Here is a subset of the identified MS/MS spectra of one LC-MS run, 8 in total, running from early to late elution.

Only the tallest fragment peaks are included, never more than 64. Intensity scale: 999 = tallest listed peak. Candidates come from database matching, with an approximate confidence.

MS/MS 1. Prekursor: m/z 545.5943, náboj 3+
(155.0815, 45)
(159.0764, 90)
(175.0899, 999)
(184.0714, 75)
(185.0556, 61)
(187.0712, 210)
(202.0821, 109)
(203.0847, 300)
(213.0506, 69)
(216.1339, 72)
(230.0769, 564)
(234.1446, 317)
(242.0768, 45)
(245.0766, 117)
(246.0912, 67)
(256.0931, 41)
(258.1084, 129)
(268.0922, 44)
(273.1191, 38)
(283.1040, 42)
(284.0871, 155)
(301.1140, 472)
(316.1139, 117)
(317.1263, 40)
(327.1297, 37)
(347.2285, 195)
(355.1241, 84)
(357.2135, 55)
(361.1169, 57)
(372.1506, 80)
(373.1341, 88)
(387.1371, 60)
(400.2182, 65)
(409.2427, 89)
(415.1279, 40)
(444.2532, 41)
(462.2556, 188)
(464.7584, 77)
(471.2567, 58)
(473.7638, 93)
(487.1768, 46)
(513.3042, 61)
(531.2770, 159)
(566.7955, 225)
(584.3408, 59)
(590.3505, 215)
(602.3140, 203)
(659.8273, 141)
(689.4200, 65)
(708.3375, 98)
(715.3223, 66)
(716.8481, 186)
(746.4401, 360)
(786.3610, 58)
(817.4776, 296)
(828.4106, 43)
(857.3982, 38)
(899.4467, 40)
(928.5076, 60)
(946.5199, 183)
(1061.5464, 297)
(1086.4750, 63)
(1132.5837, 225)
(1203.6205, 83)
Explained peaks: 234.1446 is y2 +SK | 347.2285 is y3 +I | 462.2556 is y4 +D | 590.3505 is y5 +K | 689.4200 is y6 +V | 746.4401 is y7 +G | 817.4776 is y8 +A | 409.2427 is y8(2+) | 946.5199 is y9 +E | 473.7638 is y9(2+) | 1061.5464 is y10 +D | 531.2770 is y10(2+) | 1132.5837 is y11 +A | 566.7955 is y11(2+) | 1203.6205 is y12 +A | 602.3140 is y12(2+) | 659.8273 is y13(2+) +D | 716.8481 is y14(2+) +N | 203.0847 is b2 +AM | 317.1263 is b3 +N | 216.1339 is y2-18 | 928.5076 is y9-18 | 464.7584 is y9-18(2+) | 708.3375 is y14-17(2+) | 415.1279 is b4-17 | 175.0899 is a2 | 159.0764 is int(DA-28) | 187.0712 is int(DA) | 202.0821 is int(ND-28) | 230.0769 is int(ND) | 245.0766 is int(DE) | 246.0912 is int(MN) | 258.1084 is int(DAA) | 301.1140 is int(NDA) | 316.1139 is int(ADE) | 357.2135 is int(KDI) | 361.1169 is int(MND) | 372.1506 is int(NDAA) | 373.1341 is int(DAAD) | 400.2182 is int(GVKD)
Sequences that fit:
1. AMNDAADEAGVKDISK (confidence 99%)
Formula: C66H111N19O27S
Cleavages seen: 13 of 15

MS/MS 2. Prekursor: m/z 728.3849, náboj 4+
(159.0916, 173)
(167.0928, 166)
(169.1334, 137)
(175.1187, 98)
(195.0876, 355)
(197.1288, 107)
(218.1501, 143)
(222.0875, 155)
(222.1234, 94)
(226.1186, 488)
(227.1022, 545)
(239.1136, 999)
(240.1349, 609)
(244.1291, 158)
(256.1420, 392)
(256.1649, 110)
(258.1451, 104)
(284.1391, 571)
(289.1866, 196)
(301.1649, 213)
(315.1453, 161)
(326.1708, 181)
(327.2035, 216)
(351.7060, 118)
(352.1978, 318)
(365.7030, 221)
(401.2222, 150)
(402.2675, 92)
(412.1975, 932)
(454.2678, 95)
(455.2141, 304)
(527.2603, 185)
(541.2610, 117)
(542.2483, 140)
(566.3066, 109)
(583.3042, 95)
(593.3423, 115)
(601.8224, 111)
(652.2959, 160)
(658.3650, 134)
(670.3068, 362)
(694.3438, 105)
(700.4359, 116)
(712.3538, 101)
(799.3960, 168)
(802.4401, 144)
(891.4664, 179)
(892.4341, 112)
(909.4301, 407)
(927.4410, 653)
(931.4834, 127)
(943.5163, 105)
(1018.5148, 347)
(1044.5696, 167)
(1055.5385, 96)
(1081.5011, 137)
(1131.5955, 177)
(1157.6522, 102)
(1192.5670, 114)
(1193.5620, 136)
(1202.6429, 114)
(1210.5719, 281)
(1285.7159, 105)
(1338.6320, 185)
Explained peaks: 218.1501 is y2 +AK | 289.1866 is y3 +A | 402.2675 is y4 +L | 700.4359 is y7 +GQL | 943.5163 is y9 +DQ | 1044.5696 is y10 +T | 1157.6522 is y11 +L | 1285.7159 is y13 +GA | 1055.5385 is y21(2+) | 891.4664 is y27(3+) | 239.1136 is b2 +TH | 352.1978 is b3 +I | 593.3423 is b6 +ALG | 365.7030 is b7(2+) +H | 401.2222 is b8(2+) +A | 799.3960 is b24(3+) | 256.1649 is int(LAA)
Sequences that fit:
1. THIALGHAAQDTSKGHGALTDQGQLLAAK (confidence 99%)
Formula: C124H204N40O41
Cleavages seen: 14 of 28
Looks chimeric with: EKPVEESQPWQP (2+), giving 244.1291 is y2 | 258.1451 is b2 | 454.2678 is b4 | 527.2603 is y4 | 583.3042 is b5 | 712.3538 is b6 | 927.4410 is b8 | 1210.5719 is b10 | 1338.6320 is b11

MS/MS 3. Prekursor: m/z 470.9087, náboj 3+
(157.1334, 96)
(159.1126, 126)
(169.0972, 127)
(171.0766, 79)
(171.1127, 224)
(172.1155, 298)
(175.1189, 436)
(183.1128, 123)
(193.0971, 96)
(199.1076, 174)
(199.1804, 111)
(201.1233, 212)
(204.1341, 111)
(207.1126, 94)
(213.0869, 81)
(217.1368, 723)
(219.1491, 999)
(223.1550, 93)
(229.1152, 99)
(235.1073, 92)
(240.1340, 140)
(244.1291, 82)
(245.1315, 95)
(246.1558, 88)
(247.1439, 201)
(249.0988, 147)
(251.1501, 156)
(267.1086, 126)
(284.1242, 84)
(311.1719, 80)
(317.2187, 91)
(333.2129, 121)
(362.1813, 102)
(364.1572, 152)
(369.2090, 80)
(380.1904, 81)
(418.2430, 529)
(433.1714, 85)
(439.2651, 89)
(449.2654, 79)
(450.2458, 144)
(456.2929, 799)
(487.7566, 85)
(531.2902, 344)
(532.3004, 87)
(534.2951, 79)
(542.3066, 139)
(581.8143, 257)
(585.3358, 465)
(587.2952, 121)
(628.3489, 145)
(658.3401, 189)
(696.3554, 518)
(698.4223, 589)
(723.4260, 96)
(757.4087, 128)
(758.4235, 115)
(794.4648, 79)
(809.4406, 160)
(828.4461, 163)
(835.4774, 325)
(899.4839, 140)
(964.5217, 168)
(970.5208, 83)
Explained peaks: 175.1189 is y1 +R | 450.2458 is y3 +FQ | 658.3401 is y5 +AH | 757.4087 is y6 +V | 828.4461 is y7 +A | 899.4839 is y8 +A | 970.5208 is y9 +A | 534.2951 is y10(2+) +P | 229.1152 is b2 +LD | 201.1233 is a2
Sequences that fit:
1. LDDPAAAVAHFQR (confidence 90%)
Formula: C62H95N19O19
Cleavages seen: 9 of 12
Looks chimeric with: FVTPEHLEPLAR (3+), giving 246.1558 is y2 | 247.1439 is b2 | 456.2929 is y4 | 585.3358 is y5 | 698.4223 is y6 | 835.4774 is y7 | 964.5217 is y8

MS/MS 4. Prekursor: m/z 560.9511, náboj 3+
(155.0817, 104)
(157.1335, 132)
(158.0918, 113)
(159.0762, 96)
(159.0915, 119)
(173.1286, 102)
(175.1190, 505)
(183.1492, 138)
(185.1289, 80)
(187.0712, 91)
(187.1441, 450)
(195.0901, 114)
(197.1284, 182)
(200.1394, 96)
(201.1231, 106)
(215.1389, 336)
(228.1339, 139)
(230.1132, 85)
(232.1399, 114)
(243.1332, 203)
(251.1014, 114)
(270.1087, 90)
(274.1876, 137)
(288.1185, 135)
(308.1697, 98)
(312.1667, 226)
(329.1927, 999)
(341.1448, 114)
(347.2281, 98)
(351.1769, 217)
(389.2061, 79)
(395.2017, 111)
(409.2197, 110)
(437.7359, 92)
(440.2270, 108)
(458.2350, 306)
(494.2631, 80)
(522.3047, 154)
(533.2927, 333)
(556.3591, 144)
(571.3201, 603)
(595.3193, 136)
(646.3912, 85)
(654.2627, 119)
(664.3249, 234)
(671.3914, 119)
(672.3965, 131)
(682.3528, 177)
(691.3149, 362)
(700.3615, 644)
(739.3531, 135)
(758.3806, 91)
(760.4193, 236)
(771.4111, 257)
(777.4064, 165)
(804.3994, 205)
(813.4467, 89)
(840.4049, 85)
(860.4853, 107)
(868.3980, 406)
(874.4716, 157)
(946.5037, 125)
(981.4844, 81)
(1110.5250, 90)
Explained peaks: 175.1190 is y1 +R | 232.1399 is y2 +G | 329.1927 is y3 +P | 458.2350 is y4 +E | 571.3201 is y5 +I | 700.3615 is y6 +E | 813.4467 is y7 +I | 215.1389 is b2 +TL | 409.2197 is b4 +GH | 522.3047 is b5 +L | 739.3531 is b7 +GC(cam) | 868.3980 is b8 +E | 981.4844 is b9 +I | 1110.5250 is b10 +E | 158.0918 is y1-17 | 312.1667 is y3-17 | 440.2270 is y4-18 | 682.3528 is y6-18 | 197.1284 is b2-18 | 187.1441 is a2 | 840.4049 is a8 | 155.0817 is int(PG) | 243.1332 is int(EI) | 308.1697 is int(LGH)
Sequences that fit:
1. TLGHLGC(cam)EIEIEPGR (confidence 99%)
Formula: C71H117N21O24S
Cleavages seen: 11 of 14
Looks chimeric with: VNHPNEILNIGETVK (3+), giving 347.2281 is y3 | 351.1769 is b3 | 533.2927 is y5 | 691.3149 is b6 | 760.4193 is y7 | 804.3994 is b7

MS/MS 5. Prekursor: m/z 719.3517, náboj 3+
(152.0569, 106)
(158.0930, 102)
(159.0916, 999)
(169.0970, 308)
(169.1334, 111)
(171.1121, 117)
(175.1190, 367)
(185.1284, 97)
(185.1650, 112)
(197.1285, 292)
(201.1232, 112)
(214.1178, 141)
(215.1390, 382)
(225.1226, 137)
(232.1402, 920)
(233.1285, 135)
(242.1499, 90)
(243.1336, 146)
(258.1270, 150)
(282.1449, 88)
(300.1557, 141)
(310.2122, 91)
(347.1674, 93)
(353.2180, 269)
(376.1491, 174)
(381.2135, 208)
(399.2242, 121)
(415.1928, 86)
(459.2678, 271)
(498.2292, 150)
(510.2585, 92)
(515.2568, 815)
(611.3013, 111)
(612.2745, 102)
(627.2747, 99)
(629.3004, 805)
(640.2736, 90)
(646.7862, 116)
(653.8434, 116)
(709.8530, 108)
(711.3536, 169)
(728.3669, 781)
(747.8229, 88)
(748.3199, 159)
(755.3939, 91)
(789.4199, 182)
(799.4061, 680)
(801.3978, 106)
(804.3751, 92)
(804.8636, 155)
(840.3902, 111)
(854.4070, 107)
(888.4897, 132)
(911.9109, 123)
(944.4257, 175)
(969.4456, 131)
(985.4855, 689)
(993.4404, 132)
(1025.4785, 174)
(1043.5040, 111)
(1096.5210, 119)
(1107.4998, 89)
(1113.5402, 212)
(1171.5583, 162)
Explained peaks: 175.1190 is y1 +R | 232.1402 is y2 +G | 347.1674 is y3 +D | 515.2568 is y5 +PA | 629.3004 is y6 +N | 728.3669 is y7 +V | 799.4061 is y8 +A | 985.4855 is y9 +W | 1113.5402 is y10 +Q | 243.1336 is b2 +EI | 300.1557 is b3 +G | 399.2242 is b4 +V | 944.4257 is b10 | 1043.5040 is b11 +V | 1171.5583 is b12 +Q | 158.0930 is y1-17 | 498.2292 is y5-17 | 612.2745 is y6-17 | 1096.5210 is y10-17 | 225.1226 is b2-18 | 282.1449 is b3-18 | 381.2135 is b4-18 | 510.2585 is b5-18 | 611.3013 is b6-18 | 215.1390 is a2 | 169.0970 is int(PA) | 171.1121 is int(IG) | 214.1178 is int(NV) | 159.0916 is Imm-W
Sequences that fit:
1. EIGVETGGSNVQWAVNPADGR (confidence 99%)
Formula: C91H142N28O33
Cleavages seen: 13 of 20

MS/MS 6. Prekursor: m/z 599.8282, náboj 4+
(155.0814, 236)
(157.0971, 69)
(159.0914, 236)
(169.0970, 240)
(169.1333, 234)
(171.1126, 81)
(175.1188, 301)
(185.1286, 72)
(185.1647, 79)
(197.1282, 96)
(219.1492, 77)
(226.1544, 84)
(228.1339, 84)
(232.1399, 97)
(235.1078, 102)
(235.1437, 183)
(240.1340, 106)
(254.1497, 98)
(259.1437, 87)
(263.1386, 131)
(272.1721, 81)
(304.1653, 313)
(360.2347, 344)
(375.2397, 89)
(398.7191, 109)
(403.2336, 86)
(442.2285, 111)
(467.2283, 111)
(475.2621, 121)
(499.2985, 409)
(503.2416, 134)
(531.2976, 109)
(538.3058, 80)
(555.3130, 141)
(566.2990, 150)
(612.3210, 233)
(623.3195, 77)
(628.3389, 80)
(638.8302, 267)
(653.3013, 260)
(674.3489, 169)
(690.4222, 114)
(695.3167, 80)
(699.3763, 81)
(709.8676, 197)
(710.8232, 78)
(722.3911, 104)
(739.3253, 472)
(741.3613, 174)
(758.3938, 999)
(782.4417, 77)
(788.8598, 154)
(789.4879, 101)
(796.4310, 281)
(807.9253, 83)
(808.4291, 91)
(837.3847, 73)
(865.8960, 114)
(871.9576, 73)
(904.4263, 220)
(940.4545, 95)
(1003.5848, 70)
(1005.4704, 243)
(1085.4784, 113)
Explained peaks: 175.1188 is y1 +R | 638.8302 is y10(2+) | 674.3489 is y11(2+) +A | 709.8676 is y12(2+) +A | 758.3938 is y13(2+) +P | 807.9253 is y14(2+) +V | 871.9576 is y15(2+) +Q | 185.1286 is b2 +LA | 442.2285 is b5 +GAE | 555.3130 is b6 +L | 782.4417 is b8 +VQ | 240.1340 is int(PAA) | 808.4291 is y14(2+) iso1
Sequences that fit:
1. LAGAELVQVPAAPYRNPNNFVR (confidence 90%)
Formula: C108H170N32O30
Cleavages seen: 10 of 21
Looks chimeric with: VGFVYVGPVGDGGWTYEHDKGR (4+), giving 157.0971 is b2 | 232.1399 is y2 | 304.1653 is b3 | 360.2347 is y3 | 403.2336 is b4 | 475.2621 is y4 | 566.2990 is b5 | 612.3210 is y5 | 722.3911 is b7 | 741.3613 is y6 | 904.4263 is y7 | 1005.4704 is y8

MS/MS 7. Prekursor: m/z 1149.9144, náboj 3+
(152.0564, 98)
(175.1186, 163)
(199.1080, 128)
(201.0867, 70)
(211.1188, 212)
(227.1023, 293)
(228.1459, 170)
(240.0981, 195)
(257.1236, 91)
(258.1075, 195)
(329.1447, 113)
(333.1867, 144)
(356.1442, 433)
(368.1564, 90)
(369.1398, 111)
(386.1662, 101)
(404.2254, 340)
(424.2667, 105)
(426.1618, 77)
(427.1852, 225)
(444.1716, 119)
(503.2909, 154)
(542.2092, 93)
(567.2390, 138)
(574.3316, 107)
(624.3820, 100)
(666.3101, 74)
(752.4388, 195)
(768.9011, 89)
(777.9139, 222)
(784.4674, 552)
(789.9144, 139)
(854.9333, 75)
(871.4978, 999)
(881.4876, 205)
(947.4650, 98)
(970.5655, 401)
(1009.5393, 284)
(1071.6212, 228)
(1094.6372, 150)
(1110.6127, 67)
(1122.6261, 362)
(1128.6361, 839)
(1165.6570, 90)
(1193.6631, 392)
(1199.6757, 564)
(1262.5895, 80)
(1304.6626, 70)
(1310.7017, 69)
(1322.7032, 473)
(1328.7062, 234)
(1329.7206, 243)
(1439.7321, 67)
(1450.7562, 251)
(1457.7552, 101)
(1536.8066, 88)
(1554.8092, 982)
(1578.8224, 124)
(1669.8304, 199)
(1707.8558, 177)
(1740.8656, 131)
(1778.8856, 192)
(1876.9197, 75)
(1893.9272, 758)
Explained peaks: 175.1186 is y1 +R | 333.1867 is y3 +SA | 404.2254 is y4 +A | 503.2909 is y5 +V | 574.3316 is y6 +A | 784.4674 is y8 +PL | 871.4978 is y9 +S | 970.5655 is y10 +V | 1071.6212 is y11 +T | 1128.6361 is y12 +G | 1199.6757 is y13 +A | 1328.7062 is y14 +E | 1457.7552 is y15 +E | 1554.8092 is y16 +P | 777.9139 is y16(2+) | 1669.8304 is y17 +D | 1740.8656 is y18 +A | 228.1459 is b2 +AR | 424.2667 is b4 +PV | 624.3820 is b6 +SL | 752.4388 is b7 +Q | 881.4876 is b8 +E | 1009.5393 is b9 +Q | 1122.6261 is b10 +L | 1193.6631 is b11 +A | 1322.7032 is b12 +E | 1450.7562 is b13 +Q | 1578.8224 is b14 +Q | 789.9144 is b14(2+) | 1707.8558 is b15 +E | 1778.8856 is b16 +A | 1893.9272 is b17 +D | 947.4650 is b17(2+) | 1110.6127 is y12-18 | 1310.7017 is y14-18 | 1439.7321 is y15-18 | 1536.8066 is y16-18 | 768.9011 is y16-18(2+) | 211.1188 is b2-17 | 1876.9197 is b17-17 | 199.1080 is int(PE-28) | 201.0867 is int(AE) | 227.1023 is int(PE) | 240.0981 is int(QE-18) | 257.1236 is int(QQ) | 258.1075 is int(QE) | 329.1447 is int(AEQ) | 356.1442 is int(PEE) | 368.1564 is int(QEQ-18) | 386.1662 is int(QEQ) | 444.1716 is int(QEAD) | 1329.7206 is y14 iso1
Sequences that fit:
1. ARPVSLQEQLAEQQEADPEEAGTVSPLAVASAR (confidence 99%)
Formula: C145H239N43O54
Cleavages seen: 27 of 32

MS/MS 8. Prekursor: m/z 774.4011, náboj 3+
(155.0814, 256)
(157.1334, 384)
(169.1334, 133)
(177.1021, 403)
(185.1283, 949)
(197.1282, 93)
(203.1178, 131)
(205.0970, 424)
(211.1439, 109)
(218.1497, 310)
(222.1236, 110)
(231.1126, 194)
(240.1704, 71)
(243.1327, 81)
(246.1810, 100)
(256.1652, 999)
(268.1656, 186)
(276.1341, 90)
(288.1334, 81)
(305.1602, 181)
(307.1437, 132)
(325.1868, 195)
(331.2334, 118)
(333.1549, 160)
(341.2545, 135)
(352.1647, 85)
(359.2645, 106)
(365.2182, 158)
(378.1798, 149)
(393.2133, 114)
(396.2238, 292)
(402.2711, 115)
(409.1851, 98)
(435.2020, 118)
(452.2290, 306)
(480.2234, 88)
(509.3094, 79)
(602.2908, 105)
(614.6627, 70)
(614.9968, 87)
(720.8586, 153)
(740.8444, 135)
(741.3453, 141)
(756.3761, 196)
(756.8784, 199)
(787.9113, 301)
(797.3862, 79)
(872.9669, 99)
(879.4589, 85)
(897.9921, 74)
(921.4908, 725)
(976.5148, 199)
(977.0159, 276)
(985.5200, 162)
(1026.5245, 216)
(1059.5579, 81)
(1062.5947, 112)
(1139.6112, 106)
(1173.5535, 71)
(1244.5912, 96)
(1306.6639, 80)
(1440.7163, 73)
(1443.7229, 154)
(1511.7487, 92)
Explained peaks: 218.1497 is y2 +AK | 331.2334 is y3 +I | 402.2711 is y4 +A | 787.9113 is y14(2+) | 872.9669 is y16(2+) +GL | 921.4908 is y17(2+) +P | 985.5200 is y19(2+) +GA | 205.0970 is b2 +GF | 352.1647 is b3 +F | 409.1851 is b4 +G | 480.2234 is b5 +A | 976.5148 is y19-18(2+) | 177.1021 is a2 | 452.2290 is a5 | 268.1656 is int(PGL) | 276.1341 is int(FGA) | 365.2182 is int(PGLP) | 977.0159 is y19-18(2+) iso1
Sequences that fit:
1. GFFGAPGLPEDRLAAYQEAIAK (confidence 90%)
Formula: C107H161N27O31
Cleavages seen: 9 of 21
Looks chimeric with: LAALPVQAIHNDVNDYNILVK (3+), giving 185.1283 is b2 | 246.1810 is y2 | 256.1652 is b3 | 359.2645 is y3 | 1306.6639 is y11 | 1443.7229 is y12

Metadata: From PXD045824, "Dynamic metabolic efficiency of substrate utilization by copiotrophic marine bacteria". Species listed for the study: Alteromonas macleodii and Ruegeria pomeroyi DSS-3. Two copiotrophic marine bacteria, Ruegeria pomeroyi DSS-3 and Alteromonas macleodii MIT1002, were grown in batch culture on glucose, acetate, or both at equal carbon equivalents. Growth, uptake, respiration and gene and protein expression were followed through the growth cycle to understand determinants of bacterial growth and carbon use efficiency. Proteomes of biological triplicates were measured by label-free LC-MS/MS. Protein extracts, tryptic digest; trap and C18 Reprosil-Gold nanoLC column, 190 min formic acid/acetonitrile gradient; Orbitrap Fusion, orbitrap MS1 at 240000 resolution, data-dependent ion-trap MS/MS, label-free. Recorded for this sample: strain: DSS-3; material: cells; medium: glucose + acetate. Protein digestion was performed with trypsin. Instrument for these spectra: Orbitrap Fusion.